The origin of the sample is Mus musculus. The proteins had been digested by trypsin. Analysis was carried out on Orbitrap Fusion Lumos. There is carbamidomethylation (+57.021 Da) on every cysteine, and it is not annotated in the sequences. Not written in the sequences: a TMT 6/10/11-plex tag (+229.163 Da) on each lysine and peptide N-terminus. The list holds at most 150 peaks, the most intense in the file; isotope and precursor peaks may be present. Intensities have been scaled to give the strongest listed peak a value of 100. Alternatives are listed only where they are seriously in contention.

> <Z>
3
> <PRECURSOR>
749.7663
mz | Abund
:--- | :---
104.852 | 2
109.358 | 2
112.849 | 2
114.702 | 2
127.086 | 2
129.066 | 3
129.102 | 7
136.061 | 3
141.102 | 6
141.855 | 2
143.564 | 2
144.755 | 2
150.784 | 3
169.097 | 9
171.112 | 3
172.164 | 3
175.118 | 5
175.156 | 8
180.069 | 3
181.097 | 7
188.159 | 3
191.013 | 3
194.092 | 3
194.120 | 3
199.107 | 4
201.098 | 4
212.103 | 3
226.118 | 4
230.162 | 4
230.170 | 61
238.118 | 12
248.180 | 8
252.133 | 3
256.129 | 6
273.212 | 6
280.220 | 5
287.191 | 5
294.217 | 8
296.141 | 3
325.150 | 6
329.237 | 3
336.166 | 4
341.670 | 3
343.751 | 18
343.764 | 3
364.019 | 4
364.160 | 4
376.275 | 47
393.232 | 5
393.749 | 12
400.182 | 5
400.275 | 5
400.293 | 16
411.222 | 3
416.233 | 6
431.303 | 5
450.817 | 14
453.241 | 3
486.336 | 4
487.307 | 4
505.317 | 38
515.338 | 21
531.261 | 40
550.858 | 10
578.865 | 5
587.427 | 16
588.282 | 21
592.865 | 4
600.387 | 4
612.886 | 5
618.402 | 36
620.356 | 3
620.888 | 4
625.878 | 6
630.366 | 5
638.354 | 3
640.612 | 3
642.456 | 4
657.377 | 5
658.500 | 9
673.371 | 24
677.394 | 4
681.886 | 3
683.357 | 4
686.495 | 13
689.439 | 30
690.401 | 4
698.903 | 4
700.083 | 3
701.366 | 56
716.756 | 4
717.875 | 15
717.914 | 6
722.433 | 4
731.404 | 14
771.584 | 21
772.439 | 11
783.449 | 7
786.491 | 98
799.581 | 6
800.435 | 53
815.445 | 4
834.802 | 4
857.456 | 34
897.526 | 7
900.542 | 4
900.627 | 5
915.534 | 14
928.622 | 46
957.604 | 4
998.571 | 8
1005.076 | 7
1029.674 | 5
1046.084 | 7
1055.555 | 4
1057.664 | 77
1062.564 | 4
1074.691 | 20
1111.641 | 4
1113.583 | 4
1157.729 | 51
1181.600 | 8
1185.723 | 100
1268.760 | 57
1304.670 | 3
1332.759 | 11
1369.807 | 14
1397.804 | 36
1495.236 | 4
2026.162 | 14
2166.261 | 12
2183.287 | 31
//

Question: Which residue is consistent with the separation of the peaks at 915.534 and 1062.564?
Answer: The match is methionine (M) with oxidation: gap 147.030, residue mass 147.035.

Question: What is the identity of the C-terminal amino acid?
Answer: Lysine (K)

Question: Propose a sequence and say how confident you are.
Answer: KVIEEQM(ox)EPALEK, 99%

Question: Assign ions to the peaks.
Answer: b(6) = 1185.723, y(5) = 786.491, b(5) = 1057.664, whole tag = 230.170, b(7)-CH4SO = 1268.760, a(6) = 1157.729, y(1) = 376.275, b(4) = 928.622, y(2) = 505.317, y(3) = 618.402, b(8)-CH4SO = 1397.804, y(4) = 689.439, a(3) = 771.584, b(2)²⁺ = 343.751, b(1) = 587.427, b(3)²⁺ = 400.293, y(6) = 915.534, b(8)²⁺ = 731.404, b(2) = 686.495, y(5)²⁺ = 393.749, b(7) = 1332.759, a(2) = 658.500, int PA = 169.097, y(7)-CH4SO = 998.571, b(1)²⁺ = 294.217, y(6)-H2O = 897.526, b(3) = 799.581, int PA-CO = 141.102, a(5) = 1029.674, a(4) = 900.627, y(7) = 1062.564, b(10)²⁺ = 815.445, y(2)-H2O = 487.307, y(3)-H2O = 600.387, int EPAL = 411.222

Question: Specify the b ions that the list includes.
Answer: b1, b2, b3, b4, b5, b6, b7, b8 and b10.

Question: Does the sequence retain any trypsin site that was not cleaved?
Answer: No cut occurred after K1, so the count is 1.

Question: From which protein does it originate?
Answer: Leucine-rich PPR motif-containing protein, mitochondrial (Lrpprc, Q6PB66), residues 1222 to 1234.

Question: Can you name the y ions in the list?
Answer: y1, y2, y3, y4, y5, y6 and y7.